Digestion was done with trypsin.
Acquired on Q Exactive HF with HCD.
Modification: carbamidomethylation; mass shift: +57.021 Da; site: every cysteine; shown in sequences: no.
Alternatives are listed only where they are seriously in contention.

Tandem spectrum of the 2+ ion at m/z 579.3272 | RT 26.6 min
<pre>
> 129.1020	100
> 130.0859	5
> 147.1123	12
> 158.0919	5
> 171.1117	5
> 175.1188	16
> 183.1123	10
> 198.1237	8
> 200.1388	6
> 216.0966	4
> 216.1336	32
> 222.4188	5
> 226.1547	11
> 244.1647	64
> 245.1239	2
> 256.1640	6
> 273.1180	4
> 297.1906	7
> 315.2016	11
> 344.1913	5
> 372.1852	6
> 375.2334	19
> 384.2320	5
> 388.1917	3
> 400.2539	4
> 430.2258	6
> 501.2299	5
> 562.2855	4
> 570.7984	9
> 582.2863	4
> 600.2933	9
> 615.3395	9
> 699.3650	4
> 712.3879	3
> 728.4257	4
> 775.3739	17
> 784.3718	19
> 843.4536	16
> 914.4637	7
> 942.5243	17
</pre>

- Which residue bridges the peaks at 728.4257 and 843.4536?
  The observed gap, 115.0279, agrees with the residue mass of aspartate (D), 115.0269.

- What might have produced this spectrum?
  {"SKVDISQGVPK": "high"}

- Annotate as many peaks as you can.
  y1-18 at 129.1020, y1-17 at 130.0859, y1 at 147.1123, b2-18 at 198.1237, b2 at 216.1336, y2-18 at 226.1547, y2 at 244.1647, internal SQG at 273.1180, b3-18 at 297.1906, b3 at 315.2016, internal SQGV at 372.1852, y4 at 400.2539, b4 at 430.2258, y6 at 615.3395, y7 at 728.4257, y8 at 843.4536, y9 at 942.5243
Probably co-isolated: QVRPGMDLSR, 2+, precursor 579.80. Ions: y1 at 175.1188, y3 at 375.2334, b3 at 384.2320, y7 at 775.3739, b7 at 784.3718